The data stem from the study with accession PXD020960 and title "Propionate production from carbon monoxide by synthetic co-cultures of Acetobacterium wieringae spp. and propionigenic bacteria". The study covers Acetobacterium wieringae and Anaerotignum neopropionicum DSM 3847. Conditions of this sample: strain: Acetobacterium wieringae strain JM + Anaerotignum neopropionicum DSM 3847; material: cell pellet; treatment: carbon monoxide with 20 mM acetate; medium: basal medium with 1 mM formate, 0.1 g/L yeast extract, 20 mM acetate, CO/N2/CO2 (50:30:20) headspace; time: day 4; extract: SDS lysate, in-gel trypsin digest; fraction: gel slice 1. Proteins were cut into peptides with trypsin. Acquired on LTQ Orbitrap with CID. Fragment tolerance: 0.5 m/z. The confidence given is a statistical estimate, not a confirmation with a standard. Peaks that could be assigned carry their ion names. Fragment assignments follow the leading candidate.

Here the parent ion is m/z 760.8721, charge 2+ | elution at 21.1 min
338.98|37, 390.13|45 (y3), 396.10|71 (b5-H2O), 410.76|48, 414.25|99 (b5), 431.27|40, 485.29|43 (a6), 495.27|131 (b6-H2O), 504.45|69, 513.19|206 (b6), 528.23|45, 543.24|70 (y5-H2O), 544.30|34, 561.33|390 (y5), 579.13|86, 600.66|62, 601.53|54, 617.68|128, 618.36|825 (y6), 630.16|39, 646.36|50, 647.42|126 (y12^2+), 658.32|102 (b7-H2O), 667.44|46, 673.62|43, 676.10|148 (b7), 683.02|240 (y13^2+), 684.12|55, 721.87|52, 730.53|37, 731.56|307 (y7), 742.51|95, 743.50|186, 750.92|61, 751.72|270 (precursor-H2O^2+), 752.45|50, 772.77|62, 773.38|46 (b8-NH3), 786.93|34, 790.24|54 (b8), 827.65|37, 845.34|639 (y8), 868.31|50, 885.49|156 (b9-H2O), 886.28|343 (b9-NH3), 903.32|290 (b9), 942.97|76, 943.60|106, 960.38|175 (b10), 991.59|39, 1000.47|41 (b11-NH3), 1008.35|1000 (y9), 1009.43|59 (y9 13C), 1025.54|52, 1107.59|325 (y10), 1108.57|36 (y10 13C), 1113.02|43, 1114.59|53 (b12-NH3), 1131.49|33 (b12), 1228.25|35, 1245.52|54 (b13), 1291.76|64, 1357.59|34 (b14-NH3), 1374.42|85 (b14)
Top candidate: GVAGEVYNIGGNNEK
Probability correct: 99%
Modifications: none
Calculated monoisotopic mass: 1519.7267 Da
Precursor mass error: +1.9 ppm
Share of listed intensity explained: 77%
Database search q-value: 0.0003
Precursor neutral mass: 1519.730 Da